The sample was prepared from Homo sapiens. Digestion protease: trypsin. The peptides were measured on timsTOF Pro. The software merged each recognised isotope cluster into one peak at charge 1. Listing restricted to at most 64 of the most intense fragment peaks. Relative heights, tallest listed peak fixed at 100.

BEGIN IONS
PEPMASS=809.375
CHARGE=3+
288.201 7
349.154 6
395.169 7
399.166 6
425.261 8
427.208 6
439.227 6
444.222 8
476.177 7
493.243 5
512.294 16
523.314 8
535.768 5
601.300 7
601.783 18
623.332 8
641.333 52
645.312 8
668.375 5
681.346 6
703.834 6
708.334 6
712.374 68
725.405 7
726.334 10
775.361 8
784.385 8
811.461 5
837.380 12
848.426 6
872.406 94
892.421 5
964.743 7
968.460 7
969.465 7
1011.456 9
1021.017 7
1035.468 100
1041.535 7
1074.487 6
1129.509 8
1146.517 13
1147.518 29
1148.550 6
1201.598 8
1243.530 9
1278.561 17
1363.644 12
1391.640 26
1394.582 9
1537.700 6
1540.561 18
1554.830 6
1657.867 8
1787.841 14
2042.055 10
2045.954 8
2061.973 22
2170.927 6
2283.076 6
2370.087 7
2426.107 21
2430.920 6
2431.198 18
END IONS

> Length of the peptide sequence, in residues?
It has 21 residues.

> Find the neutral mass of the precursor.
2425.103 Da; that is (m/z − 1.00728) times 3.

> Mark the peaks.
1035.468	y8+
872.406	y7+
712.374	y6+
641.333	y5+
1147.518	b11+
1391.640	b13+
2061.973	y17+
2426.107	parent+
1278.561	b12+
512.294	y4+
837.380	y14++
1363.644	a13+
623.332	y5-H2O+
1129.509	b11-H2O+
425.261	y3+
476.177	b5-NH3+
288.201	y2+
395.169	HAAD internal
1148.550	y9+

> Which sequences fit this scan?
GSGYQFIHAADMLYC[+57.0215]AESHIR - secure, 99%

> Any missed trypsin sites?
No, none.

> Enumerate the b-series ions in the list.
b11, b12 and b13.